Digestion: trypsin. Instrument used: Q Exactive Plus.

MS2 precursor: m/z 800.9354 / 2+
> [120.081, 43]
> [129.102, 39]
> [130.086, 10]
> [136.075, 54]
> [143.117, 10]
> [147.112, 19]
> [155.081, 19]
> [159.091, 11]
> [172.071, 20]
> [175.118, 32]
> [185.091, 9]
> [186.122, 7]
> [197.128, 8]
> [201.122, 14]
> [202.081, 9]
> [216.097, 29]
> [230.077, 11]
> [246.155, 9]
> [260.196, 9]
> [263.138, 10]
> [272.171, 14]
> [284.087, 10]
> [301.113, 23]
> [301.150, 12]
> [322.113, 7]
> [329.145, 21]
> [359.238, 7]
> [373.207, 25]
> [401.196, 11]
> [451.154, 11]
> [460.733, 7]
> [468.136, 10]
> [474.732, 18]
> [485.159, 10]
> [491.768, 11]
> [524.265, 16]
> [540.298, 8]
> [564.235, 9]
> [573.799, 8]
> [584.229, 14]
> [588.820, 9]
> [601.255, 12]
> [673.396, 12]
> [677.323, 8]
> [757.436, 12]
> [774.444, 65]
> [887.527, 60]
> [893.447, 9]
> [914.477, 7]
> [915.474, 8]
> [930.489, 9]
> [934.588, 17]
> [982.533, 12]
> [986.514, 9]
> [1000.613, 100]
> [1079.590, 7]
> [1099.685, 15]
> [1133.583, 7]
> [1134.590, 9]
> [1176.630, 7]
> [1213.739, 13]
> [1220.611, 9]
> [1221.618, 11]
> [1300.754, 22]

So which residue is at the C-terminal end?
R (arginine).

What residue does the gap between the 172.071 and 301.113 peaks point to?
The match is glutamate (E): gap 129.042, residue mass 129.043.

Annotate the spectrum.
172.071 → b2+
175.118 → y1+
246.155 → y2+
284.087 → b3-NH3+
301.113 → b3+
301.150 → SNV internal
359.238 → y3+
485.159 → b5-NH3+
584.229 → b6-NH3+
601.255 → b6+
673.396 → y6+
774.444 → y7+
887.527 → y8+
1000.613 → y9+
1099.685 → y10+
1300.754 → y12+

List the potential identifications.
NGESNVLITTNVLAR (99%)

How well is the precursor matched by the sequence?
Error -1.1 ppm vs. calculated m/z 800.9363.

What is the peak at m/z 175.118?
m/z 175.118 is y1+: the last residue (R), charge 1+.